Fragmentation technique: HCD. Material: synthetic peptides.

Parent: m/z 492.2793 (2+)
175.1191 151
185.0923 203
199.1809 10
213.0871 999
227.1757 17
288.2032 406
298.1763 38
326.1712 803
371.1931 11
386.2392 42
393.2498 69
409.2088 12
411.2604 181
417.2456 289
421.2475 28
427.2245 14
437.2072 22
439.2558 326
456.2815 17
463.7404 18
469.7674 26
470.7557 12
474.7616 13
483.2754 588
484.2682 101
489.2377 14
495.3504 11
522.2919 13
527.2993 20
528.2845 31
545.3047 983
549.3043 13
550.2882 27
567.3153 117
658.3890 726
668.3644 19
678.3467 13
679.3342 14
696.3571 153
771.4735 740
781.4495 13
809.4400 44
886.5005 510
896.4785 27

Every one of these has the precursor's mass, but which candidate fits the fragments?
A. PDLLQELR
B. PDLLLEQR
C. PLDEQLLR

A = PDLLQELR. In terms of matched b and y ions, the counts are 14 for A, 10 for B and 7 for C.

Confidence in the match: 99%
Explained peaks:
- y1 +R, 175.1191
- y2 +L, 288.2032
- y3 +E, 417.2456
- y4 +Q, 545.3047
- y5 +L, 658.3890
- y6 +L, 771.4735
- y6^2+, 386.2392
- y7 +D, 886.5005
- b2 +PD, 213.0871
- b3 +L, 326.1712
- b4 +L, 439.2558
- b5 +Q, 567.3153
- b6 +E, 696.3571
- b7 +L, 809.4400
- y4-H2O, 527.2993
- b4-H2O, 421.2475
- b5-H2O, 549.3043
- b5-NH3, 550.2882
- b6-H2O, 678.3467
- b6-NH3, 679.3342
- a2, 185.0923
- a3, 298.1763
- a4, 411.2604
- a6, 668.3644
- a7, 781.4495
- precursor-H2O^2+, 483.2754
- internal LL-CO, 199.1809
- internal LL, 227.1757
- internal LQE, 371.1931